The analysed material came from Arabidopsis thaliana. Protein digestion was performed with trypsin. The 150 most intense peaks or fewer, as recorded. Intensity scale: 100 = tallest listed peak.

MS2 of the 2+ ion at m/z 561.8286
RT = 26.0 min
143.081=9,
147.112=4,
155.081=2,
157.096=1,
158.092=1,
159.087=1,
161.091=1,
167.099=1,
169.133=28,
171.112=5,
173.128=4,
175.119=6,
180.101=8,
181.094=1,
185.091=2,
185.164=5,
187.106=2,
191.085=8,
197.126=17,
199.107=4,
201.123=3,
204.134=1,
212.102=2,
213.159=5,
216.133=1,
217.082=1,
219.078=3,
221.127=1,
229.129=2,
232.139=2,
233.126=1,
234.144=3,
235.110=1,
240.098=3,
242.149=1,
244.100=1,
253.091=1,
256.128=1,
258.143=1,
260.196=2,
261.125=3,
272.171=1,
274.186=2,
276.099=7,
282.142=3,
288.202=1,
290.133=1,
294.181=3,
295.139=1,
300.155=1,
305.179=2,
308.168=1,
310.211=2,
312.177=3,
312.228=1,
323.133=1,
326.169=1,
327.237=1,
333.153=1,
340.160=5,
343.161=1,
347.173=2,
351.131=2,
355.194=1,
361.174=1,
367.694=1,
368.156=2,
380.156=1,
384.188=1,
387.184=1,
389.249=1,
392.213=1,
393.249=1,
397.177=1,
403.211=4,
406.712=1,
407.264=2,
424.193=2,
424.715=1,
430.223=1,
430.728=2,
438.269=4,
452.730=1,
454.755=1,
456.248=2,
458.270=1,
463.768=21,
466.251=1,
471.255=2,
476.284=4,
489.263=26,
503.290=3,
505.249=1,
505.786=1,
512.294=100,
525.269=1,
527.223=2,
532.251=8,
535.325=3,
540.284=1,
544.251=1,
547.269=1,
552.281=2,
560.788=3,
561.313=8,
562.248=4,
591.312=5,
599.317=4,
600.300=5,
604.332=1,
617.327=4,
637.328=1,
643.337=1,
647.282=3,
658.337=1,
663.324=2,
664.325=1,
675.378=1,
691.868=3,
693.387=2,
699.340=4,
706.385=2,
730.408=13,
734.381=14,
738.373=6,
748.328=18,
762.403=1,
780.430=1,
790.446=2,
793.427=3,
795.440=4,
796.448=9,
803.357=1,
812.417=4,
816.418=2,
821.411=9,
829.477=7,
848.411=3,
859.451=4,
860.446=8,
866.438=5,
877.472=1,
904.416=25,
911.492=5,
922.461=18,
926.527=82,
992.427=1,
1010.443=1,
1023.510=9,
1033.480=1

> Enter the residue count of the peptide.
11 residues long.

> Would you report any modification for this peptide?
No reportable modification.

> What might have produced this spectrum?
VPPVIQPSASK (prob. 99%)

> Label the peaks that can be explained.
147.112 = y1, 157.096 = internal-PS-CO, 169.133 = a2, 185.091 = internal-PS, 185.164 = internal-VI-CO, 197.126 = b2, 213.159 = internal-VI, 216.133 = y2-H2O, 234.144 = y2, 242.149 = internal-IQ, 256.128 = internal-PSA, 294.181 = b3, 305.179 = y3, 310.211 = internal-PVI, 343.161 = internal-PSAS, 384.188 = internal-QPSA, 392.213 = y4, 393.249 = b4, 407.264 = internal-PPVI, 438.269 = internal-PVIQ, 463.768 = y9++, 471.255 = y5-H2O, 489.263 = y5, 503.290 = y10-H2O++, 512.294 = y10++, 535.325 = internal-PPVIQ, 599.317 = y6-H2O, 600.300 = y6-NH3, 617.327 = y6, 730.408 = y7, 829.477 = y8, 926.527 = y9